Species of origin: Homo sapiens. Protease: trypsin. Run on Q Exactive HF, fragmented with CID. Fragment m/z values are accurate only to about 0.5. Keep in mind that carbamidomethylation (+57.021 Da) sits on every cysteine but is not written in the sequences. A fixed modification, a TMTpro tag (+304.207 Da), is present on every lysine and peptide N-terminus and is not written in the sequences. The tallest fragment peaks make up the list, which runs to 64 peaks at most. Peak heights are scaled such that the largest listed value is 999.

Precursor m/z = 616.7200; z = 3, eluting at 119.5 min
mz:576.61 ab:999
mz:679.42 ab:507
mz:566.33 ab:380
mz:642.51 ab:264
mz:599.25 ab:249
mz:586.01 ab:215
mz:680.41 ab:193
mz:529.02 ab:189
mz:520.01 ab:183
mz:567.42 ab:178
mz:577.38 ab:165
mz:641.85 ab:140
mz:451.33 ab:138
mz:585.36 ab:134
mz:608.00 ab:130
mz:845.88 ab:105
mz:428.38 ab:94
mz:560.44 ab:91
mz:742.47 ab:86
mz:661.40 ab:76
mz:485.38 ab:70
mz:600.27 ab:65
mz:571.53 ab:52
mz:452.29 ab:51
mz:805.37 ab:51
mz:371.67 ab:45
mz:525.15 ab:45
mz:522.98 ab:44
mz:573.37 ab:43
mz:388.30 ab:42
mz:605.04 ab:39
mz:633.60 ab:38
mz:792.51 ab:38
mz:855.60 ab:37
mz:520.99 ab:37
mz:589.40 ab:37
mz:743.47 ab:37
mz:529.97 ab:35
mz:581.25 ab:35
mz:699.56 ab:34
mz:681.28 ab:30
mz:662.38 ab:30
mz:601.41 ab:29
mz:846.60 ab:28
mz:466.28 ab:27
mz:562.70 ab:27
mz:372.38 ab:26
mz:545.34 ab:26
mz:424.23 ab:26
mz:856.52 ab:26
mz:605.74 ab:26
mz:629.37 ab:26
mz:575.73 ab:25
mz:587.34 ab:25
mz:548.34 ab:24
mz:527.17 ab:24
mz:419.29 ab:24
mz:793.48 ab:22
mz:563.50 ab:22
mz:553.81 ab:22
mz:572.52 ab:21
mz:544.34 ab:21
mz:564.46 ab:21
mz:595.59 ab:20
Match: NPLIINSIIDK
Match probability: 0.99
Lower-ranked matches: nothing close
Mods: only the fixed ones
Chemical formula: C72[13C]14H148N16[15N]4O23
Bonds covered: 7 of 10
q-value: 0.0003
Protein match: Dimethyladenosine transferase (DIMT1, Q9UNQ2)
Protein positions: 41-51
Taxon: Homo sapiens
Neutral mass: 1847.138 Da
Peak identities: 428.38: b5++ | 451.33: y1 | 452.29: y1 13C | 520.01: b7-H2O++ | 529.02: b7++ | 566.33: y2 | 567.42: y2 13C | 576.61: b8-H2O++ | 585.36: b8++ | 629.37: b3 | 641.85: b9++ | 679.42: y3 | 680.41: y3 13C | 742.47: b4 | 743.47: b4 13C | 792.51: y4 | 793.48: y4 13C | 855.60: b5 | 856.52: b5 13C